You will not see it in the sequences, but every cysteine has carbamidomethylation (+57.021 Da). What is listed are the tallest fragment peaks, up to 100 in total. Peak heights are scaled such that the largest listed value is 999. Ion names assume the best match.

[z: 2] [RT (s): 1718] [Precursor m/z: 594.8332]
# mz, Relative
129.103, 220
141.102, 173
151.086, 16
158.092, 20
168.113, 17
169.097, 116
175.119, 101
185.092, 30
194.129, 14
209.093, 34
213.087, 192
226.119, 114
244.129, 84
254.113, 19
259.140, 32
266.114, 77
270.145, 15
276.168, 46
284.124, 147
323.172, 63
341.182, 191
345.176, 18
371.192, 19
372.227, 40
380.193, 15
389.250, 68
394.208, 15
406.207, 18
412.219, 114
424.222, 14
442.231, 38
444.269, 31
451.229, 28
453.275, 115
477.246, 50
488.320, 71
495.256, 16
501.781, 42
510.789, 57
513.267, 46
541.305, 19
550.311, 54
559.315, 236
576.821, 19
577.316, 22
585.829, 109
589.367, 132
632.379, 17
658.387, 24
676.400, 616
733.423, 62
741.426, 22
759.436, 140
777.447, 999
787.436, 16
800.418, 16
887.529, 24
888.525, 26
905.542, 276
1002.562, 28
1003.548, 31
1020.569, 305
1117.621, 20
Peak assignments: 175.119 y1; 276.168 y2; 389.250 y3; 488.320 y4; 589.367 y5; 676.400 y6; 777.447 y7; 905.542 y8; 453.275 y8²⁺; 1020.569 y9; 510.789 y9²⁺; 1117.621 y10; 559.315 y10²⁺; 169.097 b2; 284.124 b3; 412.219 b4; 513.267 b5; 800.418 b8; 158.092 y1-NH3; 259.140 y2-NH3; 372.227 y3-NH3; 658.387 y6-H2O; 759.436 y7-H2O; 887.529 y8-H2O; 444.269 y8-H2O²⁺; 1002.562 y9-H2O; 1003.548 y9-NH3; 501.781 y9-H2O²⁺; 550.311 y10-H2O²⁺; 151.086 b2-H2O; 266.114 b3-H2O; 394.208 b4-H2O; 495.256 b5-H2O; 141.102 a2; 585.829 precursor-H2O²⁺; 185.092 int PD-CO; 213.087 int PD; 244.129 int DK; 341.182 int PDK; 345.176 int DKT; 442.231 int PDKT; 888.525 y8-H2O iso1
Plausible peptides:
* APDKTSTVLTR (0.99)
Modified residues: none
Molecular formula: C50H89N15O18
Monoisotopic mass: 1187.6510 Da
Precursor mass error: +0.7 ppm
Backbone bonds with an ion: 10 of 10
Taxon: Homo sapiens
Neutral mass: 1187.652 Da
Order not fixed by the main ion series: none

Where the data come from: This one is from Homo sapiens. Fragmentation = HCD.